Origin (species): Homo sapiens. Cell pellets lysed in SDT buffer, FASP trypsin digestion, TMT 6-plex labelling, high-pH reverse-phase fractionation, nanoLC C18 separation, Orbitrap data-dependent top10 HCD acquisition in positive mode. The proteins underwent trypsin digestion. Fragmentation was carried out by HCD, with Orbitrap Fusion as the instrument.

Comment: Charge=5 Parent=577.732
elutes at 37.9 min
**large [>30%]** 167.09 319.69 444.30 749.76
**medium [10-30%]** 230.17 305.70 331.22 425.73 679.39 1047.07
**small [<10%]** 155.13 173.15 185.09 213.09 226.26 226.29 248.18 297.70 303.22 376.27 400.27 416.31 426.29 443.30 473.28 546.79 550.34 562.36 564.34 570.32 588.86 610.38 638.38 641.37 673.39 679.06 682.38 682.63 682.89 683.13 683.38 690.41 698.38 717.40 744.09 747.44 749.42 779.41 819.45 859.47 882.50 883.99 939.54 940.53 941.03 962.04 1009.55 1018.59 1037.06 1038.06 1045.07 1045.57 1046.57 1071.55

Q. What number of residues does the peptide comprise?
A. 16 residues in total.

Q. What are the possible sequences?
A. [TMT6plex]-TLH[Carbamidomethyl]PDLGTDK[TMT6plex]DK[TMT6plex]EQWK[TMT6plex]
Reliability: 90%

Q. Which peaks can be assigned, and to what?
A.
185.09  int. PD-CO
213.09  int. PD
230.17  tag ion
303.22  a(1)
319.69  b(3)²⁺
331.22  b(1)
376.27  y(1)
416.31  a(2)
425.73  b(5)²⁺
426.29  b(2)-H2O
444.30  b(2)
550.34  y(7)³⁺
562.36  y(2)
588.86  y(5)²⁺
610.38  a(3)
638.38  b(3)
641.37  y(10)³⁺
673.39  y(3)-NH3
679.06  y(11)³⁺
679.39  y(11)³⁺ M+1
690.41  y(3)
717.40  y(12)³⁺
749.76  y(13)³⁺
819.45  y(4)

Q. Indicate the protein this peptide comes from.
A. L-lactate dehydrogenase A chain (LDHA, P00338), residues 213 to 228.

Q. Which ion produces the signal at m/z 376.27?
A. Peak m/z 376.27 -> y(1): the last residue (K), charge 1+.

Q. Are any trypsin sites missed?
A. Total missed: 2 (after K10 and K12).

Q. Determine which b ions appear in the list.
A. b1, b2, b3 and b5.